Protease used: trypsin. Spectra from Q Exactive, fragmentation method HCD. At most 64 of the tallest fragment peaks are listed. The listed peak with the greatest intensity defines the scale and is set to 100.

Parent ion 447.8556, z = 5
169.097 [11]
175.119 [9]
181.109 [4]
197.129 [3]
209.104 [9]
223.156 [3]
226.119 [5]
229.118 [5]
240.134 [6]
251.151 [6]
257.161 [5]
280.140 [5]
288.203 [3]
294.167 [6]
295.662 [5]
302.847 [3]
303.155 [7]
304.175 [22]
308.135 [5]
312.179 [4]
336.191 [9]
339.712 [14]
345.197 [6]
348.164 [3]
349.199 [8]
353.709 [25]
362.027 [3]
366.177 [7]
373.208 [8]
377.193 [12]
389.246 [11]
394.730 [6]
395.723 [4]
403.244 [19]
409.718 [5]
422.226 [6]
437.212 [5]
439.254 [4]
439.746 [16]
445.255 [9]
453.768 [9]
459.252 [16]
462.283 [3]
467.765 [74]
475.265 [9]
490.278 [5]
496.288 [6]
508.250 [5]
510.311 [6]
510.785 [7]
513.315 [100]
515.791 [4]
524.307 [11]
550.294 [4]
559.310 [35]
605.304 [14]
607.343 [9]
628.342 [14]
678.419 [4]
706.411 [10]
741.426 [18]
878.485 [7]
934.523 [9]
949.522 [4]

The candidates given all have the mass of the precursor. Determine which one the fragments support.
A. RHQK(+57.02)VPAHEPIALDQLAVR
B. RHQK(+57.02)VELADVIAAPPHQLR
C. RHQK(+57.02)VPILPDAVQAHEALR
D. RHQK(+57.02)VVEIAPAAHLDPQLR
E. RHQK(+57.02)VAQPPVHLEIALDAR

D; RHQK(+57.02)VVEIAPAAHLDPQLR. b and y ions matched: 7 for A, 9 for B, 8 for C, 24 for D and 7 for E.

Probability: 85%
Fragment annotation: 169.097 is AP internal, 175.119 is y1, 181.109 is AH-CO internal, 209.104 is AH internal, 223.156 is HL-CO internal, 226.119 is PQ internal, 229.118 is VE internal, 240.134 is APA internal, 251.151 is HL internal, 257.161 is y4²⁺, 280.140 is AAH internal, 288.203 is y2, 294.167 is b2, 295.662 is b4-NH3²⁺, 304.175 is b4²⁺, 312.179 is b7³⁺, 345.197 is b5-NH3²⁺, 353.709 is b5²⁺, 366.177 is HLD internal, 373.208 is y10³⁺, 377.193 is PAAH internal, 394.730 is b6-NH3²⁺, 403.244 is b6²⁺, 422.226 is b3, 437.212 is AHLD internal, 439.746 is y7²⁺, 459.252 is b7-NH3²⁺, 467.765 is b7²⁺, 475.265 is y8²⁺, 490.278 is PAAHL internal, 496.288 is y4-NH3, 510.785 is y9²⁺, 513.315 is y4, 515.791 is b8-NH3²⁺, 524.307 is b8²⁺, 559.310 is y10²⁺, 605.304 is PAAHLD internal, 607.343 is b4, 628.342 is y5, 678.419 is a5, 706.411 is b5, 741.426 is y6, 878.485 is y7, 934.523 is b7, 949.522 is y8